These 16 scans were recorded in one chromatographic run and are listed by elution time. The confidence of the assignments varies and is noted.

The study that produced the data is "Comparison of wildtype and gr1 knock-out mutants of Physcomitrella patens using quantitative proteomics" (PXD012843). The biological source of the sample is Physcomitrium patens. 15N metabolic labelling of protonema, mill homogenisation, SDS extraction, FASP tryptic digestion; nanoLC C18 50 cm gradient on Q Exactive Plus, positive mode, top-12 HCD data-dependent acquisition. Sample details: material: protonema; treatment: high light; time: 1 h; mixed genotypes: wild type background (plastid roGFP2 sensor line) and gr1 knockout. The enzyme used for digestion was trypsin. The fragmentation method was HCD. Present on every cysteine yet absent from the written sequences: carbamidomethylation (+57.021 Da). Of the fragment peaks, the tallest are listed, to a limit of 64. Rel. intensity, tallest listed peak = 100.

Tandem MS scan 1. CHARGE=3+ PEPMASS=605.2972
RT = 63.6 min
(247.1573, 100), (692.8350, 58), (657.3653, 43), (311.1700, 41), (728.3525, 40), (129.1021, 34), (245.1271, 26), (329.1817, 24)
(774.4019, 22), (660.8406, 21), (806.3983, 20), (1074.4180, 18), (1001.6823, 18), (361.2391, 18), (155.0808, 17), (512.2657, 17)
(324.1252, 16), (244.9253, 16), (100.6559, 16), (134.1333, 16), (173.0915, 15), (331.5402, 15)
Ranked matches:
1. EAGVAPDRPM[+15.9949]DPAVQSR at M+2	0.90
Annotated peaks:
(247.1573, 100) = none, (692.8350, 58) = y12^2, (657.3653, 43) = y6, (311.1700, 41) = none, (728.3525, 40) = y13^2, (129.1021, 34) = none, (245.1271, 26) = y2-NH3, (329.1817, 24) = none
(774.4019, 22) = y15-CH4SO^2, (660.8406, 21) = none, (806.3983, 20) = y15^2, (1074.4180, 18) = none, (1001.6823, 18) = none, (361.2391, 18) = none, (155.0808, 17) = none, (512.2657, 17) = none
(324.1252, 16) = none, (244.9253, 16) = none, (100.6559, 16) = none, (134.1333, 16) = none, (173.0915, 15) = a2, (331.5402, 15) = none

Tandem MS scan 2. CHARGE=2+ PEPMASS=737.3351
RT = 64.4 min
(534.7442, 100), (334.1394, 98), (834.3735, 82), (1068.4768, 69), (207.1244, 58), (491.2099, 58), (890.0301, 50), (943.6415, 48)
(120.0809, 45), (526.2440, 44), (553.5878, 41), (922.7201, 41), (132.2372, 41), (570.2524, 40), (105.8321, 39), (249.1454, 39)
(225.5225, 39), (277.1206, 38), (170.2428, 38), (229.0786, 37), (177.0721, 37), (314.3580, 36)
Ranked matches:
1. FEGAPHGGAGGDSWK at M+1	0.75
2. another sequence or form	0.25
Annotated peaks:
(534.7442, 100) = y11^2, (334.1394, 98) = b3, (834.3735, 82) = y9, (1068.4768, 69) = y11, (207.1244, 58) = none, (491.2099, 58) = none, (890.0301, 50) = none, (943.6415, 48) = none
(120.0809, 45) = F immonium, (526.2440, 44) = none, (553.5878, 41) = none, (922.7201, 41) = none, (132.2372, 41) = none, (570.2524, 40) = none, (105.8321, 39) = none, (249.1454, 39) = none
(225.5225, 39) = none, (277.1206, 38) = b2, (170.2428, 38) = none, (229.0786, 37) = none, (177.0721, 37) = none, (314.3580, 36) = none

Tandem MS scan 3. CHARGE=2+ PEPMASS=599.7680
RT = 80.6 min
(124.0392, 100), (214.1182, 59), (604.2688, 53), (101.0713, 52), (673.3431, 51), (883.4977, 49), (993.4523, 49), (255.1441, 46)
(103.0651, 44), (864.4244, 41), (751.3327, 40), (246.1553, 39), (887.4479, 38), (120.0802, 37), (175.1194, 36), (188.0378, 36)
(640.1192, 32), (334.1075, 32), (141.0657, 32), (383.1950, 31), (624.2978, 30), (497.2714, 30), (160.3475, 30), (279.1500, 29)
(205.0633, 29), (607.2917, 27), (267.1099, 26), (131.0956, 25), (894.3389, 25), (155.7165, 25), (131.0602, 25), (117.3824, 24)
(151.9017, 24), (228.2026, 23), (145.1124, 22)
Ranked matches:
1. GM[+15.9949]ELFNDEAR at M+1	0.99
Annotated peaks:
(124.0392, 100) = none, (214.1182, 59) = none, (604.2688, 53) = y5, (101.0713, 52) = none, (673.3431, 51) = none, (883.4977, 49) = none, (993.4523, 49) = y8, (255.1441, 46) = none
(103.0651, 44) = none, (864.4244, 41) = y7, (751.3327, 40) = y6, (246.1553, 39) = y2, (887.4479, 38) = none, (120.0802, 37) = F immonium, (175.1194, 36) = y1, (188.0378, 36) = none
(640.1192, 32) = none, (334.1075, 32) = b3, (141.0657, 32) = b2-CH4SO, (383.1950, 31) = b4-CH4SO, (624.2978, 30) = none, (497.2714, 30) = none, (160.3475, 30) = none, (279.1500, 29) = none
(205.0633, 29) = b2, (607.2917, 27) = none, (267.1099, 26) = none, (131.0956, 25) = none, (894.3389, 25) = none, (155.7165, 25) = none, (131.0602, 25) = none, (117.3824, 24) = none
(151.9017, 24) = none, (228.2026, 23) = none, (145.1124, 22) = none

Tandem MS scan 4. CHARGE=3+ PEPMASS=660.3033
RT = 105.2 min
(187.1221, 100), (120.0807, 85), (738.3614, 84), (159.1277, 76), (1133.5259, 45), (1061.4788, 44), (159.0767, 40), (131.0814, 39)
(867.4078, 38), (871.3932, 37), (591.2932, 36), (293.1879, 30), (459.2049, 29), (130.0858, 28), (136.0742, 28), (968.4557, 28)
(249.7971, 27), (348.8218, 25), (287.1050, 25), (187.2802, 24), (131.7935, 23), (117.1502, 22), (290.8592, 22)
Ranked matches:
1. SADKESFSASTEFDVTEK at M+1	0.90
Annotated peaks:
(187.1221, 100) = none, (120.0807, 85) = F immonium, (738.3614, 84) = y6, (159.1277, 76) = none, (1133.5259, 45) = none, (1061.4788, 44) = none, (159.0767, 40) = b2, (131.0814, 39) = a2
(867.4078, 38) = y7, (871.3932, 37) = none, (591.2932, 36) = y5, (293.1879, 30) = none, (459.2049, 29) = none, (130.0858, 28) = y1-NH3, (136.0742, 28) = none, (968.4557, 28) = y8
(249.7971, 27) = none, (348.8218, 25) = none, (287.1050, 25) = none, (187.2802, 24) = none, (131.7935, 23) = none, (117.1502, 22) = none, (290.8592, 22) = none

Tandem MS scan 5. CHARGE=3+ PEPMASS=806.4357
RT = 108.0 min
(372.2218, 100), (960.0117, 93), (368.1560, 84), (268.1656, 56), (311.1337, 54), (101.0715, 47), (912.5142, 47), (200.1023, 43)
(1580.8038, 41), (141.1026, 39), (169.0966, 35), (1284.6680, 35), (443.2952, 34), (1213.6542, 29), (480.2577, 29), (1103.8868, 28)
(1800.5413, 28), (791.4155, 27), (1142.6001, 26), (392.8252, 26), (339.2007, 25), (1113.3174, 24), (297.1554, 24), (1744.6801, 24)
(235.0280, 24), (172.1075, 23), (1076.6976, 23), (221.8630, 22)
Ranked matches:
1. QAQGIPAVAPAQAAETPVSDAPAKK at M+1	0.90
Annotated peaks:
(372.2218, 100) = none, (960.0117, 93) = y20^2, (368.1560, 84) = b4-NH3, (268.1656, 56) = internal GIP, (311.1337, 54) = b3-NH3, (101.0715, 47) = a1, (912.5142, 47) = y9, (200.1023, 43) = b2
(1580.8038, 41) = y16, (141.1026, 39) = internal PA-CO, (169.0966, 35) = internal PA, (1284.6680, 35) = y13, (443.2952, 34) = y4, (1213.6542, 29) = y12, (480.2577, 29) = b5-H2O, (1103.8868, 28) = none
(1800.5413, 28) = none, (791.4155, 27) = none, (1142.6001, 26) = y11, (392.8252, 26) = none, (339.2007, 25) = internal GIPA, (1113.3174, 24) = none, (297.1554, 24) = internal PAQ, (1744.6801, 24) = none
(235.0280, 24) = none, (172.1075, 23) = a2, (1076.6976, 23) = none, (221.8630, 22) = none

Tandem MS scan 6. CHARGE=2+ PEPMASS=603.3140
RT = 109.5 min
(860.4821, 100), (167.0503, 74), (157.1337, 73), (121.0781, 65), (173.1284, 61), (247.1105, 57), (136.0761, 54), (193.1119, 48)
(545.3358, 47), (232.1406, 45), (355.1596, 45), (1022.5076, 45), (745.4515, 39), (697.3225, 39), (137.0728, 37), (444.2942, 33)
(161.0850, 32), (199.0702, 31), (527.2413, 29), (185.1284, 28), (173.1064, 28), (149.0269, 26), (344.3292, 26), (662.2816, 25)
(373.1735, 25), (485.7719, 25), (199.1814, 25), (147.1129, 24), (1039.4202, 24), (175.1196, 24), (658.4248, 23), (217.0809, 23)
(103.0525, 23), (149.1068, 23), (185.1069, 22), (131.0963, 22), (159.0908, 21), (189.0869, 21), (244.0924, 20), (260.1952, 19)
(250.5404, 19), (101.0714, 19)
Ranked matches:
1. DTQDSLTVIGR at M+1	0.99
Annotated peaks:
(860.4821, 100) = y8, (167.0503, 74) = none, (157.1337, 73) = none, (121.0781, 65) = none, (173.1284, 61) = none, (247.1105, 57) = none, (136.0761, 54) = none, (193.1119, 48) = none
(545.3358, 47) = y5, (232.1406, 45) = y2, (355.1596, 45) = none, (1022.5076, 45) = none, (745.4515, 39) = y7, (697.3225, 39) = none, (137.0728, 37) = none, (444.2942, 33) = y4
(161.0850, 32) = none, (199.0702, 31) = b2-H2O, (527.2413, 29) = none, (185.1284, 28) = none, (173.1064, 28) = none, (149.0269, 26) = none, (344.3292, 26) = none, (662.2816, 25) = none
(373.1735, 25) = none, (485.7719, 25) = y9-H2O^2, (199.1814, 25) = none, (147.1129, 24) = none, (1039.4202, 24) = none, (175.1196, 24) = y1, (658.4248, 23) = y6, (217.0809, 23) = b2
(103.0525, 23) = none, (149.1068, 23) = none, (185.1069, 22) = none, (131.0963, 22) = none, (159.0908, 21) = none, (189.0869, 21) = a2, (244.0924, 20) = none, (260.1952, 19) = none
(250.5404, 19) = none, (101.0714, 19) = Q immonium

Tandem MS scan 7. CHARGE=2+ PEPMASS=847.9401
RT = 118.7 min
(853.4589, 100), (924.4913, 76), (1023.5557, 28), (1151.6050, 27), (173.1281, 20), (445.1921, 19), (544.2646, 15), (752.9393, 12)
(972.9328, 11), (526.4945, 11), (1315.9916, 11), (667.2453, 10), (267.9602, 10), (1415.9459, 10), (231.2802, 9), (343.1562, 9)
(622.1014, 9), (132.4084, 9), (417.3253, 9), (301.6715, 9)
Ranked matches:
1. SIEDVQVAPPQAGEVR	0.90
Annotated peaks:
(853.4589, 100) = y8, (924.4913, 76) = y9, (1023.5557, 28) = y10, (1151.6050, 27) = y11, (173.1281, 20) = a2, (445.1921, 19) = b4, (544.2646, 15) = b5, (752.9393, 12) = none
(972.9328, 11) = none, (526.4945, 11) = none, (1315.9916, 11) = none, (667.2453, 10) = none, (267.9602, 10) = none, (1415.9459, 10) = none, (231.2802, 9) = none, (343.1562, 9) = none
(622.1014, 9) = none, (132.4084, 9) = none, (417.3253, 9) = none, (301.6715, 9) = none

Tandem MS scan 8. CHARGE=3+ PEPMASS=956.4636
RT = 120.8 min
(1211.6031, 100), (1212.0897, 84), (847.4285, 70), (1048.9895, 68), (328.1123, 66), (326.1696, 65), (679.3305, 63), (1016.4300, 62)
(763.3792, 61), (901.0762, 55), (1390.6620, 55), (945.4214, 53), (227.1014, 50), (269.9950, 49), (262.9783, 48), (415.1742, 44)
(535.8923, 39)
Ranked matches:
1. EESVPEVASASSPAPAPMAEEPKAEEVK at M+1	0.60
2. another sequence or form	0.40
Annotated peaks:
(1211.6031, 100) = y24^2, (1212.0897, 84) = none, (847.4285, 70) = y16^2, (1048.9895, 68) = none, (328.1123, 66) = b3-H2O, (326.1696, 65) = internal VPE, (679.3305, 63) = y12^2, (1016.4300, 62) = none
(763.3792, 61) = y14^2, (901.0762, 55) = none, (1390.6620, 55) = none, (945.4214, 53) = none, (227.1014, 50) = none, (269.9950, 49) = none, (262.9783, 48) = none, (415.1742, 44) = none
(535.8923, 39) = none

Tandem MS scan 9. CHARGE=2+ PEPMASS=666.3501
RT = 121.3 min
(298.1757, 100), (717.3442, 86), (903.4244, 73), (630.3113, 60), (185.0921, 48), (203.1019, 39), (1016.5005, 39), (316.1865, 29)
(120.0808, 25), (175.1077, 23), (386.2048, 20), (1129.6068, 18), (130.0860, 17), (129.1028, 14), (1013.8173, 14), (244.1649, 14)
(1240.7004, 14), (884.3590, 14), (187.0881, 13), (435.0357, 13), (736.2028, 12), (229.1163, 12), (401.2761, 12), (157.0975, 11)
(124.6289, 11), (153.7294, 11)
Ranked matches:
1. TTILWSPEEQK	0.99
Annotated peaks:
(298.1757, 100) = b3-H2O, (717.3442, 86) = y6, (903.4244, 73) = y7, (630.3113, 60) = y5, (185.0921, 48) = b2-H2O, (203.1019, 39) = b2, (1016.5005, 39) = y8, (316.1865, 29) = b3
(120.0808, 25) = none, (175.1077, 23) = a2, (386.2048, 20) = y3-H2O, (1129.6068, 18) = y9, (130.0860, 17) = y1-NH3, (129.1028, 14) = y1-H2O, (1013.8173, 14) = none, (244.1649, 14) = none
(1240.7004, 14) = none, (884.3590, 14) = none, (187.0881, 13) = none, (435.0357, 13) = none, (736.2028, 12) = none, (229.1163, 12) = none, (401.2761, 12) = none, (157.0975, 11) = none
(124.6289, 11) = none, (153.7294, 11) = none

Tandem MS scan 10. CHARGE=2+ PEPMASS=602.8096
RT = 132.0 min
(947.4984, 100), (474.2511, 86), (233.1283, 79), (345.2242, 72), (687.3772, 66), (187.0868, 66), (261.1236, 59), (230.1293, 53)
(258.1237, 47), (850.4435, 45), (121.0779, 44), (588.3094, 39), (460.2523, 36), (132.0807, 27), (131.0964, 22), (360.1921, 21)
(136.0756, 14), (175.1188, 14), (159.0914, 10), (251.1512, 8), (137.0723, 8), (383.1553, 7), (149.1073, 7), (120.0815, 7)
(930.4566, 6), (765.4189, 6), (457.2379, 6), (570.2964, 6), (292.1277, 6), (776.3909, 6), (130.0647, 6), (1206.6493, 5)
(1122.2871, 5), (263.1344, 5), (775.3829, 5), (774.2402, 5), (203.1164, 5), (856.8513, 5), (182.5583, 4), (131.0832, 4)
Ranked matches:
1. AWPYVQN[+0.9840]GLR	0.99
Annotated peaks:
(947.4984, 100) = y8, (474.2511, 86) = y8^2, (233.1283, 79) = internal PY-CO, (345.2242, 72) = y3, (687.3772, 66) = y6, (187.0868, 66) = none, (261.1236, 59) = internal PY, (230.1293, 53) = a2
(258.1237, 47) = b2, (850.4435, 45) = y7, (121.0779, 44) = none, (588.3094, 39) = y5, (460.2523, 36) = y4, (132.0807, 27) = none, (131.0964, 22) = none, (360.1921, 21) = internal PYV
(136.0756, 14) = Y immonium, (175.1188, 14) = y1, (159.0914, 10) = W immonium, (251.1512, 8) = none, (137.0723, 8) = none, (383.1553, 7) = none, (149.1073, 7) = none, (120.0815, 7) = none
(930.4566, 6) = none, (765.4189, 6) = none, (457.2379, 6) = none, (570.2964, 6) = none, (292.1277, 6) = none, (776.3909, 6) = none, (130.0647, 6) = none, (1206.6493, 5) = none
(1122.2871, 5) = none, (263.1344, 5) = none, (775.3829, 5) = none, (774.2402, 5) = none, (203.1164, 5) = none, (856.8513, 5) = none, (182.5583, 4) = none, (131.0832, 4) = none

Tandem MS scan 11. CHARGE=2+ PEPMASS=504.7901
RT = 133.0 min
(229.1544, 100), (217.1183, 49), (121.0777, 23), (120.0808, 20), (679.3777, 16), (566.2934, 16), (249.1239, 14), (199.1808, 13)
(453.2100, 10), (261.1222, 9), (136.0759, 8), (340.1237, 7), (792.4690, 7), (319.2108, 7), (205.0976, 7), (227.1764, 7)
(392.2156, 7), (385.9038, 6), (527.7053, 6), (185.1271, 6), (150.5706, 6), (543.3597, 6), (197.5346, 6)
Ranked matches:
1. LLDSHLIPT	0.98
Annotated peaks:
(229.1544, 100) = none, (217.1183, 49) = y2, (121.0777, 23) = none, (120.0808, 20) = none, (679.3777, 16) = b6, (566.2934, 16) = b5, (249.1239, 14) = none, (199.1808, 13) = a2
(453.2100, 10) = internal LDSH, (261.1222, 9) = none, (136.0759, 8) = none, (340.1237, 7) = internal DSH, (792.4690, 7) = b7, (319.2108, 7) = none, (205.0976, 7) = none, (227.1764, 7) = b2
(392.2156, 7) = none, (385.9038, 6) = none, (527.7053, 6) = none, (185.1271, 6) = none, (150.5706, 6) = none, (543.3597, 6) = none, (197.5346, 6) = none

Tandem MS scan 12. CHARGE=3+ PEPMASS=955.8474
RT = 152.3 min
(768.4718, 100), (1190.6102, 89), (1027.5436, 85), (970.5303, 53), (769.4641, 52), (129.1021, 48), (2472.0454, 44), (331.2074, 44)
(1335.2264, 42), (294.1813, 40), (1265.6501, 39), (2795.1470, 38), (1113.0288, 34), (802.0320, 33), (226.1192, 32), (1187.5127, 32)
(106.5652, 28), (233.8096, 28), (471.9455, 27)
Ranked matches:
1. KPGEAQPQLEVSPITVYGSDPQLVVGR at M+1	0.55
2. another sequence or form	0.45
Annotated peaks:
(768.4718, 100) = y7, (1190.6102, 89) = y11, (1027.5436, 85) = y10, (970.5303, 53) = y9, (769.4641, 52) = none, (129.1021, 48) = none, (2472.0454, 44) = none, (331.2074, 44) = y3
(1335.2264, 42) = none, (294.1813, 40) = none, (1265.6501, 39) = none, (2795.1470, 38) = none, (1113.0288, 34) = none, (802.0320, 33) = none, (226.1192, 32) = internal QP, (1187.5127, 32) = none
(106.5652, 28) = none, (233.8096, 28) = none, (471.9455, 27) = none

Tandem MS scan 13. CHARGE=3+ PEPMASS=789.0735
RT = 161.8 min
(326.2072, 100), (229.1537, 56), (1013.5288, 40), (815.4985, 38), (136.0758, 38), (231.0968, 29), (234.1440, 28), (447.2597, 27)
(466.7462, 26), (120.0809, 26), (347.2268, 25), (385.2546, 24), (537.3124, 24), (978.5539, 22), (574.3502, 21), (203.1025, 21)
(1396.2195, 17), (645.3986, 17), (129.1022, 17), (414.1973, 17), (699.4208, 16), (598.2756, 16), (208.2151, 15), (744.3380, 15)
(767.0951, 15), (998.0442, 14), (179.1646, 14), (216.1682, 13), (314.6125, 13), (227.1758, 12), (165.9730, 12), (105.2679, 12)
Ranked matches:
1. TEEEALALANDTQYGLAGAVISK at M+1	0.90
Annotated peaks:
(326.2072, 100) = none, (229.1537, 56) = none, (1013.5288, 40) = none, (815.4985, 38) = y9, (136.0758, 38) = Y immonium, (231.0968, 29) = b2, (234.1440, 28) = y2, (447.2597, 27) = none
(466.7462, 26) = none, (120.0809, 26) = none, (347.2268, 25) = y3, (385.2546, 24) = none, (537.3124, 24) = none, (978.5539, 22) = y10, (574.3502, 21) = y6, (203.1025, 21) = a2
(1396.2195, 17) = none, (645.3986, 17) = y7, (129.1022, 17) = y1-H2O, (414.1973, 17) = internal LAND, (699.4208, 16) = none, (598.2756, 16) = none, (208.2151, 15) = none, (744.3380, 15) = b7
(767.0951, 15) = none, (998.0442, 14) = none, (179.1646, 14) = none, (216.1682, 13) = none, (314.6125, 13) = none, (227.1758, 12) = none, (165.9730, 12) = none, (105.2679, 12) = none

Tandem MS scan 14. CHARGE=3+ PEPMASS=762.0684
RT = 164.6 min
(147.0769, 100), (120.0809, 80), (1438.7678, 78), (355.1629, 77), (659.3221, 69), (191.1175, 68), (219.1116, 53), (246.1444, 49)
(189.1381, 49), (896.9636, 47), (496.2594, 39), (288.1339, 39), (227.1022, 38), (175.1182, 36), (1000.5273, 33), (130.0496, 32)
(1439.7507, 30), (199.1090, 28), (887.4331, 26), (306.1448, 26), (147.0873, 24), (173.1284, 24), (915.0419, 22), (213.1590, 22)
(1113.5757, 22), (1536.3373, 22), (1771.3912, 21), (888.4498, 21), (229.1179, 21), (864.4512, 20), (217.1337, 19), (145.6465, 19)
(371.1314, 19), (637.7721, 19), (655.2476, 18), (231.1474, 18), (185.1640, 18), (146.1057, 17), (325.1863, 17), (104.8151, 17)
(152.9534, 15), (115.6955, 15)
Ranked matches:
1. AFSLAPEQPEVLLLDYPSHR at M+2	0.90
Annotated peaks:
(147.0769, 100) = none, (120.0809, 80) = F immonium, (1438.7678, 78) = y12, (355.1629, 77) = none, (659.3221, 69) = y5, (191.1175, 68) = a2, (219.1116, 53) = b2, (246.1444, 49) = none
(189.1381, 49) = none, (896.9636, 47) = y15^2, (496.2594, 39) = y4, (288.1339, 39) = b3-H2O, (227.1022, 38) = internal PE, (175.1182, 36) = y1, (1000.5273, 33) = y8, (130.0496, 32) = none
(1439.7507, 30) = none, (199.1090, 28) = internal PE-CO, (887.4331, 26) = y7, (306.1448, 26) = b3, (147.0873, 24) = none, (173.1284, 24) = none, (915.0419, 22) = none, (213.1590, 22) = internal VL
(1113.5757, 22) = none, (1536.3373, 22) = none, (1771.3912, 21) = none, (888.4498, 21) = y15-NH3^2, (229.1179, 21) = internal EV, (864.4512, 20) = none, (217.1337, 19) = none, (145.6465, 19) = none
(371.1314, 19) = none, (637.7721, 19) = none, (655.2476, 18) = none, (231.1474, 18) = none, (185.1640, 18) = internal VL-CO, (146.1057, 17) = none, (325.1863, 17) = none, (104.8151, 17) = none
(152.9534, 15) = none, (115.6955, 15) = none

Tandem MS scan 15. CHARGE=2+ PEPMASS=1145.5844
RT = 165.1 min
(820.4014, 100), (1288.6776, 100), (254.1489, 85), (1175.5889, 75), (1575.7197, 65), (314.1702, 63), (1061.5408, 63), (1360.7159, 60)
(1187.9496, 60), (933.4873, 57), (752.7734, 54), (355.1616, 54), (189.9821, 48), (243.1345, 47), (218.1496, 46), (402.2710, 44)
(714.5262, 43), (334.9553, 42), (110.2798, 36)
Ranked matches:
1. VTALEAESEALNQLSTDDLAAK at M+1	0.90
Annotated peaks:
(820.4014, 100) = y8, (1288.6776, 100) = y12, (254.1489, 85) = b3-H2O, (1175.5889, 75) = y11, (1575.7197, 65) = none, (314.1702, 63) = internal ALE, (1061.5408, 63) = y10, (1360.7159, 60) = none
(1187.9496, 60) = none, (933.4873, 57) = y9, (752.7734, 54) = none, (355.1616, 54) = none, (189.9821, 48) = none, (243.1345, 47) = internal LE, (218.1496, 46) = y2, (402.2710, 44) = y4
(714.5262, 43) = none, (334.9553, 42) = none, (110.2798, 36) = none

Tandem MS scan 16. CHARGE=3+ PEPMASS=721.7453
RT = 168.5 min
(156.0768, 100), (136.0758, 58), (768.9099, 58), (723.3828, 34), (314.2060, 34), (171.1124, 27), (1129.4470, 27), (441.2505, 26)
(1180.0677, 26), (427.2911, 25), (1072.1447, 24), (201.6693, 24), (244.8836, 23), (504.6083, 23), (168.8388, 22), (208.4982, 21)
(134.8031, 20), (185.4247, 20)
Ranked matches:
1. SIILLSPPGLAPHEADALVLH	0.60
2. another sequence or form	0.40
Annotated peaks:
(156.0768, 100) = y1, (136.0758, 58) = none, (768.9099, 58) = y15^2, (723.3828, 34) = none, (314.2060, 34) = b3, (171.1124, 27) = none, (1129.4470, 27) = none, (441.2505, 26) = none
(1180.0677, 26) = none, (427.2911, 25) = b4, (1072.1447, 24) = none, (201.6693, 24) = none, (244.8836, 23) = none, (504.6083, 23) = none, (168.8388, 22) = none, (208.4982, 21) = none
(134.8031, 20) = none, (185.4247, 20) = none